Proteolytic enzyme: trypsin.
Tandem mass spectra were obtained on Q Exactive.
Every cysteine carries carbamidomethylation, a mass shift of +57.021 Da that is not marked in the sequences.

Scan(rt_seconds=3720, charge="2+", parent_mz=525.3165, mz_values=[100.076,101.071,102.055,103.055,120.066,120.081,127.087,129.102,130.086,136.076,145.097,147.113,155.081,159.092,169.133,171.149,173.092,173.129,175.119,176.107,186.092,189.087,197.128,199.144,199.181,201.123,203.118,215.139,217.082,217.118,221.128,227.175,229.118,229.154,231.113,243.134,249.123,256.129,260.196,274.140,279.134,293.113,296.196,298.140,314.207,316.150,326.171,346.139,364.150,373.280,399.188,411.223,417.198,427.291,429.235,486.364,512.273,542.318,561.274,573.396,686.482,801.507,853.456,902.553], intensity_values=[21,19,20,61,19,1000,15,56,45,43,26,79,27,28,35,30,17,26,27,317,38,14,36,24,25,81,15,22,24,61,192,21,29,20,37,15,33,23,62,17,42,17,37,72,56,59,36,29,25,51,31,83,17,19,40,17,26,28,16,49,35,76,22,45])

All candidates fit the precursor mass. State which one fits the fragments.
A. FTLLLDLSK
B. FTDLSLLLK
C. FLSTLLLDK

Answer: B

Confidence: 0.99
What each peak is: immonium F = 120.081, a2 = 221.128, int(LS) = 201.123, y1 = 147.113, y7 = 801.507, int(DLS-18) = 298.140, y2 = 260.196, int(DLS) = 316.150, y1-18 = 129.102, int(LSL) = 314.207, y3 = 373.280, y5 = 573.396, y8 = 902.553, y1-17 = 130.086, int(DLSL) = 429.235, int(LSL-18) = 296.196, b2-18 = 231.113, y6 = 686.482, b2 = 249.123, int(DL) = 229.118, b3-18 = 346.139, int(LS-28) = 173.129, b3 = 364.150, int(LL-28) = 199.181, int(TD) = 217.082, int(LL) = 227.175, int(LSLL) = 427.291, int(TDLS) = 417.198, y4 = 486.364, int(TD-28) = 189.087